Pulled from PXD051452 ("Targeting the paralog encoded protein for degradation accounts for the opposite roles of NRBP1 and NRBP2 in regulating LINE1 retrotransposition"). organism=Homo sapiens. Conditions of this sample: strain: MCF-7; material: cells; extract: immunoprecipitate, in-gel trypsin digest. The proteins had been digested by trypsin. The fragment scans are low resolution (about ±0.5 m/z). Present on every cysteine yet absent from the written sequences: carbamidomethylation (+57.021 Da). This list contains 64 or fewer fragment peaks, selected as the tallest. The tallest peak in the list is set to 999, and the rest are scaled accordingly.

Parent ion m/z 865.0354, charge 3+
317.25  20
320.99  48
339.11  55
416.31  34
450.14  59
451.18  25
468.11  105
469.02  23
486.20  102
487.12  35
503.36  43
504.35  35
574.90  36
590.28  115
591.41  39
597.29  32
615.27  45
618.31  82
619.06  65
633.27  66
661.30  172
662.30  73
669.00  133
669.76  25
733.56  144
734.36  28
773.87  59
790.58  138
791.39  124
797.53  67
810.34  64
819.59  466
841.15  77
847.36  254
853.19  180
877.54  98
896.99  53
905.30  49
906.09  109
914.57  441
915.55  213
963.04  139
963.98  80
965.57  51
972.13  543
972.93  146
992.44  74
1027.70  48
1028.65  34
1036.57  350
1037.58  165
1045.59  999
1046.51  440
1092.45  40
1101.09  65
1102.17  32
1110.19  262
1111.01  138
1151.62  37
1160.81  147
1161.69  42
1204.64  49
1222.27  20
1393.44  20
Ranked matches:
1) EGSTEFDW(+3.99)GDETSRDSEASSVAAR (highly likely)
PTMs: oxidation to kynurenine on W8; Bond coverage: 18 of 23; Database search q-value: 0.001; Species: Homo sapiens
Annotation: 1045.59: y19++, 972.13: y18++, 819.59: y16++, 914.57: y17++, 1036.57: y19-H2O++, 1110.19: y20++, 661.30: y7, 1160.81: y21++, 733.56: y14++, 963.04: y18-H2O++, 790.58: y8, 669.00: y13++, 590.28: y6, 486.20: b5-H2O or y5-NH3, 877.54: y9, 618.31: y12++, 992.44: y10, 662.30: y7 iso1, 633.27: b6-H2O, 503.36: y5, 591.41: y6 iso1, 574.90: y11++, 416.31: y4, 317.25: y3